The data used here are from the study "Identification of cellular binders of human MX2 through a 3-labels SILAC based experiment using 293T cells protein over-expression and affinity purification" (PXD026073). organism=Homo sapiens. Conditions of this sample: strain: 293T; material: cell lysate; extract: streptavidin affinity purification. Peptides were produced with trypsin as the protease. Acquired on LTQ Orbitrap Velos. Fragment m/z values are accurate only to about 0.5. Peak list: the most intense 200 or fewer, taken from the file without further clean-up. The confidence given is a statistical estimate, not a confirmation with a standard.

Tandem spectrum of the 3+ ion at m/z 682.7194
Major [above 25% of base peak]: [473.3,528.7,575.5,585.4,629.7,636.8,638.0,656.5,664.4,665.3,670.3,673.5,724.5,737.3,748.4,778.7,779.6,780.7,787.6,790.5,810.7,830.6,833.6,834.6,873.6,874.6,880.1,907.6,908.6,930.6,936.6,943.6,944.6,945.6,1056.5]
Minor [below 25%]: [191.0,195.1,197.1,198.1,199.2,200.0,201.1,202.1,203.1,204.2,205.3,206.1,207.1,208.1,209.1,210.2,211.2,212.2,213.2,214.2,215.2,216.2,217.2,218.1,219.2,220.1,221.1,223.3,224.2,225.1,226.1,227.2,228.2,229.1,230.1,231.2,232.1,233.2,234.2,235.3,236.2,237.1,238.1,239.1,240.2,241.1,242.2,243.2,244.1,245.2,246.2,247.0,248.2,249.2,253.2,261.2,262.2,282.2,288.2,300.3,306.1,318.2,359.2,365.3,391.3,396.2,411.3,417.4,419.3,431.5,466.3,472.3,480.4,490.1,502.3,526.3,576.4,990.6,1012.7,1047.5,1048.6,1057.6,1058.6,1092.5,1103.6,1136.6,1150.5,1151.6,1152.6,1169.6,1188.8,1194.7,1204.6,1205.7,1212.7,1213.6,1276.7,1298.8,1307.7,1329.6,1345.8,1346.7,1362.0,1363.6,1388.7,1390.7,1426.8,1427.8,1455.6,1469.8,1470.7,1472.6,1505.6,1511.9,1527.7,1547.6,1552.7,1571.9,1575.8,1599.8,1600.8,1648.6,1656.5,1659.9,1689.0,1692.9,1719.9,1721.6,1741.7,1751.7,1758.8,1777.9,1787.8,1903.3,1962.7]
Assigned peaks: 880.1 b16(2+), 778.7 b14-H2O(2+), 830.6 b8, 787.6 b14(2+), 936.6 b17(2+), 748.4 y6, 585.4 b11(2+), 528.7 b10(2+), 943.6 b9, 1056.5 b10, 473.3 y4, 472.3 b9(2+), 990.6 y8, 359.2 y3, 288.2 y2, 466.3 b5-NH3, 1169.6 b11, 1103.6 y9, 1298.8 b12
Ranking: {"QGSPILSFIILEQFNAIR": "90%"}
Calculated mass: 2045.1310 Da; Explained intensity: 25%; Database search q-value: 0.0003; Source protein: Cytoplasmic dynein 2 heavy chain 1 (DYNC2H1, Q8NCM8); Location: 4068-4085; Measured neutral mass: 2045.136 Da; Residues the ladder does not order: Q1-F8, Q13-F14